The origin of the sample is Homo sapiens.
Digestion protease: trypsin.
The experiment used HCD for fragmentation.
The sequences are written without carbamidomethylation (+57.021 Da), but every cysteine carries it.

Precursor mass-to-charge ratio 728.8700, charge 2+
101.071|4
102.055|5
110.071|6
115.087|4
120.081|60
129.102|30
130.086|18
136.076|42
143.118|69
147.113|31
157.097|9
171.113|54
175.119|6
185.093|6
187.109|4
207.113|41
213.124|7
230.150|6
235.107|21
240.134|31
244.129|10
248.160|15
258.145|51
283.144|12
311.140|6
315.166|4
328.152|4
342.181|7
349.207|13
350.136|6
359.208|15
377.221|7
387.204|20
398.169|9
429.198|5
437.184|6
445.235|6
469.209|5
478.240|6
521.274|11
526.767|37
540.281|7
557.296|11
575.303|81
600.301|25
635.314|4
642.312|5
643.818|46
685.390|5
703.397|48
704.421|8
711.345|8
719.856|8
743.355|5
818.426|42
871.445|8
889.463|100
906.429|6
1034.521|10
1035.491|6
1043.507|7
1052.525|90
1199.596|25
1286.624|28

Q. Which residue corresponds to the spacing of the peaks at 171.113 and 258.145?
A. gap=87.032; residue=serine (S); residue mass=87.032

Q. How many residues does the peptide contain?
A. A total of 13 residues.

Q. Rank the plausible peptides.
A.
- GLSFYADKPETTK	99%

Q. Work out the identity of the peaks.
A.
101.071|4 ?
102.055|5 imm(E)
110.071|6 ?
115.087|4 ?
120.081|60 imm(F)
129.102|30 y1-H2O
130.086|18 y1-NH3
136.076|42 imm(Y)
143.118|69 a2
147.113|31 y1
157.097|9 ?
171.113|54 b2
175.119|6 ?
185.093|6 ?
187.109|4 ?
207.113|41 SF-CO internal
213.124|7 ?
230.150|6 a3
235.107|21 SF internal
240.134|31 b3-H2O
244.129|10 DK internal
248.160|15 y2
258.145|51 b3
283.144|12 FY-CO internal
311.140|6 FY internal
315.166|4 ADK internal
328.152|4 PET internal
342.181|7 ?
349.207|13 y3
350.136|6 YAD internal
359.208|15 ?
377.221|7 ?
387.204|20 b4-H2O
398.169|9 SFY internal
429.198|5 PETT internal
437.184|6 ?
445.235|6 y8^2
469.209|5 SFYA internal
478.240|6 ?
521.274|11 ?
526.767|37 y9^2
540.281|7 ?
557.296|11 y5-H2O
575.303|81 y5
600.301|25 y10^2
635.314|4 ?
642.312|5 ?
643.818|46 y11^2
685.390|5 y6-H2O
703.397|48 y6
704.421|8 ?
711.345|8 ?
719.856|8 ?
743.355|5 ?
818.426|42 y7
871.445|8 y8-H2O
889.463|100 y8
906.429|6 ?
1034.521|10 y9-H2O
1035.491|6 y9-NH3
1043.507|7 ?
1052.525|90 y9
1199.596|25 y10
1286.624|28 y11

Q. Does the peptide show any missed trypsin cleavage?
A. There are none.